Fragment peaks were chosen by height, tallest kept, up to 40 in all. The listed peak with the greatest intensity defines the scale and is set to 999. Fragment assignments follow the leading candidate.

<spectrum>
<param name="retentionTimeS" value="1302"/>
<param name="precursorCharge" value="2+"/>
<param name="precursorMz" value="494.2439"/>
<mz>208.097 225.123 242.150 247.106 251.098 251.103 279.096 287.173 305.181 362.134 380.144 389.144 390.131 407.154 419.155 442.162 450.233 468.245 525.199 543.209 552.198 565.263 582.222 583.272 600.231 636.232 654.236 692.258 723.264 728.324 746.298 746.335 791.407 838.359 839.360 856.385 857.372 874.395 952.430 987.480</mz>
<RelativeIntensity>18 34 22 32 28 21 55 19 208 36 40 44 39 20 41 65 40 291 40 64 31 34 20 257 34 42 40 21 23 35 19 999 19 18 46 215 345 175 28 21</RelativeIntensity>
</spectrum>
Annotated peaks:
225.123: b2-NH3
242.150: b2
251.103: YD-CO internal
279.096: YD internal
287.173: y3-H2O
305.181: y3
362.134: DYT-H2O internal
380.144: DYT internal
407.154: QYD internal
442.162: YDY internal
450.233: y4-H2O
468.245: y4
543.209: YDYT internal
565.263: y5-H2O
583.272: y5
728.324: y6-H2O
746.335: y6
856.385: y7-H2O
857.372: y7-NH3
874.395: y7
987.480: prec
Proposed sequence: LQYDYTGK, 99%
Modifications: none; Explained intensity: 84%; Backbone bonds with an ion: 5 of 7; Source protein: TonB-dependent outer membrane receptor (CCNA_01155, A0A0H3C8S1); Residues whose order the peaks leave open: T6-K8

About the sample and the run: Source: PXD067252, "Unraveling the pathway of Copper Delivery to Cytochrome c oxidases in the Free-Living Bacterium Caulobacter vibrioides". Derived from Caulobacter vibrioides NA1000. The digesting enzyme was trypsin. Note that the instrument was timsTOF Pro.